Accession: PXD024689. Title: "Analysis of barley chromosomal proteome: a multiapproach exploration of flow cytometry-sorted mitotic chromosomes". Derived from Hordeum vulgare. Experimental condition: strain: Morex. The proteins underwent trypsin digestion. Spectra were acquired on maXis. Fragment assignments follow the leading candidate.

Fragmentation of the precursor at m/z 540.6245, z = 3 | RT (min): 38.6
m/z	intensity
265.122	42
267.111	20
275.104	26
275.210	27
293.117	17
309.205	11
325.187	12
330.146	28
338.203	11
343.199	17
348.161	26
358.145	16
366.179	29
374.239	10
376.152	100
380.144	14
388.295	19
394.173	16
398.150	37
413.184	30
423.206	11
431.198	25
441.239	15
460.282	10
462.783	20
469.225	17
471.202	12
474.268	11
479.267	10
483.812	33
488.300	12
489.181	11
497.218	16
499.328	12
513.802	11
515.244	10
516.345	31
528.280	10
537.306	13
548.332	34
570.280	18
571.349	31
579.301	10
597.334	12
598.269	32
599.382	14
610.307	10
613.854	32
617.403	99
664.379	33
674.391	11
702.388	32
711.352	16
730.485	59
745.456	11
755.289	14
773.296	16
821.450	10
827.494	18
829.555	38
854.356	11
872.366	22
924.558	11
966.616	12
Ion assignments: y2 275.210; y3 388.295; y5 617.403; y5^2 309.205; y6 730.485; y7 829.555; y8 966.616; y8^2 483.812; y9^2 548.332; y10^2 613.854; y11^2 664.379; b2 293.117; y4-NH3 499.328; b2-H2O 275.104; b3-H2O 376.152; b6-H2O 773.296; b7-H2O 872.366; a2 265.122; int EH 267.111; int LTQ-H2O 325.187; int LTQ 343.199; int EHV 366.179; int MEH-H2O 380.144; int MEH 398.150; int EHVL 479.267; int MEHV 497.218
Sequences that fit: {"EYTMEHVLTQLKK": "very strong, 99%"}
Modified residues: none
Cleavages seen: 9 of 12
Source protein: UBC core domain-containing protein (LOC123395492, A0A8I6XRH2)
Taxon: Hordeum vulgare
Measured neutral mass: 1618.852 Da
Stretches of unproven order: E1-Y2, T9-Q10